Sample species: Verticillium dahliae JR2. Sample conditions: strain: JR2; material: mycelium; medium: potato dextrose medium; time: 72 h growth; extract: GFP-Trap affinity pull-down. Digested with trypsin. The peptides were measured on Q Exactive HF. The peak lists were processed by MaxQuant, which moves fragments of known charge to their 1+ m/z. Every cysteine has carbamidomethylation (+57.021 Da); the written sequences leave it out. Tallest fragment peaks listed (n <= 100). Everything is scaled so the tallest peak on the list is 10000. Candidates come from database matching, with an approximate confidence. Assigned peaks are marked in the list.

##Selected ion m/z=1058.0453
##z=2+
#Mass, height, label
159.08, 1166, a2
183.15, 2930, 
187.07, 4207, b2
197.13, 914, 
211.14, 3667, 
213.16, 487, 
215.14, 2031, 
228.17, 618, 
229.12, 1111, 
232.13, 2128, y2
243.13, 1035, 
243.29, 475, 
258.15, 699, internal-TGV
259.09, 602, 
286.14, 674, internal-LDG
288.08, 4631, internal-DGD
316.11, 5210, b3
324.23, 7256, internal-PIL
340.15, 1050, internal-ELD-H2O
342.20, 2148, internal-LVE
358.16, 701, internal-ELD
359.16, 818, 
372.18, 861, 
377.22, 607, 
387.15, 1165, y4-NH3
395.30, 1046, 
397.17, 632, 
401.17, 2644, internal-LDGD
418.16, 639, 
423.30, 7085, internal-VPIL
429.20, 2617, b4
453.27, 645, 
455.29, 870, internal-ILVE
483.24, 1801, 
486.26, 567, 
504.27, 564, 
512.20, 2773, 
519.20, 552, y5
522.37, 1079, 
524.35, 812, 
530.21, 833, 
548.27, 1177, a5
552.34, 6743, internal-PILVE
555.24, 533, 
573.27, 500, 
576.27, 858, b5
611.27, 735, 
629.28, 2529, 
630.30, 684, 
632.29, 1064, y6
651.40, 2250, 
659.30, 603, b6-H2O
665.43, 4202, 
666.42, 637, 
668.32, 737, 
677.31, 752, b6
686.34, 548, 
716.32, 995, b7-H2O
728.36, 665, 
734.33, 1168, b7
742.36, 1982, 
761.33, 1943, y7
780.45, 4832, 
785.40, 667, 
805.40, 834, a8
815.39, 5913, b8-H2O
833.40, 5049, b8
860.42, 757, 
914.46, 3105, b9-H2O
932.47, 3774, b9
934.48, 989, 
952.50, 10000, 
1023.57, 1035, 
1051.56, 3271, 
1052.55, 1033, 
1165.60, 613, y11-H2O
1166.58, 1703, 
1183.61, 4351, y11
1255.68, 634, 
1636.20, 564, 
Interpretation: GEELFTGVVPILVELDGDVN
How sure: high
Modifications: none; Chemical formula: C95H151N21O33; Cleavages seen: 12 of 19; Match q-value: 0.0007; Neutral mass: 2114.076 Da; Termini: one end was not made by the enzyme; Order taken from the database: G1-E2, P10-V13, D16-D18, V19-N20